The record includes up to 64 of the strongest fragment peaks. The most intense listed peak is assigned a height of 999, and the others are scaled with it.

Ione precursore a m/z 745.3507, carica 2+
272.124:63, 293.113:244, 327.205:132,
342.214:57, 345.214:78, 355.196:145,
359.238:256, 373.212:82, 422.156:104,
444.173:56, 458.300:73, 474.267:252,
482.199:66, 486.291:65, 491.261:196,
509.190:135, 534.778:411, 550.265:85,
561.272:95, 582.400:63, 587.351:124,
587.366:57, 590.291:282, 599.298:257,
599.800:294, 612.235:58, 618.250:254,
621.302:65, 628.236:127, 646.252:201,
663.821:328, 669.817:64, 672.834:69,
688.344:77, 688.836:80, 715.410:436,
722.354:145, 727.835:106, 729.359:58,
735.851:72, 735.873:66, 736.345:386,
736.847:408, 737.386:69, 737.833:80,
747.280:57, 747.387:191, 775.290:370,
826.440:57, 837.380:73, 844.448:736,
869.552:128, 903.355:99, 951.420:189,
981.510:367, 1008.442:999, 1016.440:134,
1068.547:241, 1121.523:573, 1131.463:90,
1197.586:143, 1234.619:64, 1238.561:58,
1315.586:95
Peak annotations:
359.238  y3 +ALR
474.267  y4 +D
587.351  y5 +I
715.410  y6 +Q
844.448  y7 +E
981.510  y8 +H
491.261  y8++
1068.547  y9 +S
534.778  y9++
1197.586  y10 +E
599.298  y10++
663.821  y11++ +E
293.113  b2 +YE
422.156  b3 +E
509.190  b4 +S
646.252  b5 +H
775.290  b6 +E
903.355  b7 +Q
1016.440  b8 +I
1131.463  b9 +D
1315.586  b11 +AL
342.214  y3-NH3
826.440  y7-H2O
590.291  y10-H2O++
628.236  b5-H2O
618.250  a5
736.345  p-H2O++
736.847  p-NH3++
482.199  internal SHEQ
599.800  y10++ isotope
Plausible peptides:
  YEESHEQIDALR [99%]
Chemical formula: C63H96N18O24 | Precursor mass error: +1.6 ppm | Intensity explained: 62% | Bond coverage: 10 of 11 | Termini: one end was not made by the enzyme | Order not shown by the fragments: A10-L11

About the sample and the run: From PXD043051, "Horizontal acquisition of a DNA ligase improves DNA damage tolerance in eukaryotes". The sample was sourced from Adineta vaga. Sample details: material: whole animal soluble protein extract. Cleaved with trypsin. These spectra were measured on timsTOF Pro.